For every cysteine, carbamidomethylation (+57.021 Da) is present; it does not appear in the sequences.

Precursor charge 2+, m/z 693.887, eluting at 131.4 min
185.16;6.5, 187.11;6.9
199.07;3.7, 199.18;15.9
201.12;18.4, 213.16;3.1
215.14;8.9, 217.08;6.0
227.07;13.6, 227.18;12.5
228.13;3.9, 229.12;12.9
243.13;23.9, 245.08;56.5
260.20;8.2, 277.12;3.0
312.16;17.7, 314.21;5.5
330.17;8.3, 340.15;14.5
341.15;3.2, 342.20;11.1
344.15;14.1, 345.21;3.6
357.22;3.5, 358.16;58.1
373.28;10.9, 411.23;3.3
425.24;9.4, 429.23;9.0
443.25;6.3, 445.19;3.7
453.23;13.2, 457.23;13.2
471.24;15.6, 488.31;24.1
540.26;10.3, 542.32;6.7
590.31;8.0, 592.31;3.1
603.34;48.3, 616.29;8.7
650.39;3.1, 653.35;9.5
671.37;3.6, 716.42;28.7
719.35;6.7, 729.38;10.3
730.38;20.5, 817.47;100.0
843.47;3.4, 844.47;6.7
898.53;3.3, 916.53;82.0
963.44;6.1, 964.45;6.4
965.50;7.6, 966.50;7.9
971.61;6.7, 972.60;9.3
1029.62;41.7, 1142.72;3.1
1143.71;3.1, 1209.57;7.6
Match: EDILVTLN(+0.98)DLIK [0.99]
Elemental formula: C62H107N13O22
Intensity explained: 75%
Bonds covered: 9 of 11
Protein's organism: Homo sapiens
Precursor neutral mass: 1385.759 Da
Order taken from the database: E1-D2, I11-K12
Peak identities:
185.16  internal LV-CO
199.18  internal IL-CO
201.12  internal VT
213.16  internal LV
215.14  internal TL
217.08  a2
227.07  b2-H2O
227.18  internal IL
229.12  internal DI
245.08  b2
260.20  y2
314.21  internal LVT
330.17  a3
340.15  b3-H2O
342.20  internal DIL
344.15  internal LN(+0.98)D
358.16  b3
373.28  y3
429.23  internal VTLN(+0.98)
443.25  a4
445.19  internal TLN(+0.98)D
453.23  b4-H2O
457.23  internal LN(+0.98)DL
471.24  b4
488.31  y4
603.34  y5
653.35  b6-H2O
671.37  b6
716.42  y6
817.47  y7
898.53  y8-H2O
916.53  y8
1029.62  y9

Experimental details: The origin of the sample is Homo sapiens. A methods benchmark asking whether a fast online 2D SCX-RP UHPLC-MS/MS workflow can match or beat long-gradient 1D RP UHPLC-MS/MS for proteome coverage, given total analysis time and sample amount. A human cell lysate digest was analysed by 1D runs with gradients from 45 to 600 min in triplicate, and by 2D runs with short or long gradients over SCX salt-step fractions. The sample: run type: fraction series; material: cell lysate tryptic digest; method: 2D SCX-RP UHPLC-MS/MS, long gradients; fraction: SCX 10 mM salt step. The enzyme used for digestion was trypsin. Fragmentation was carried out by HCD.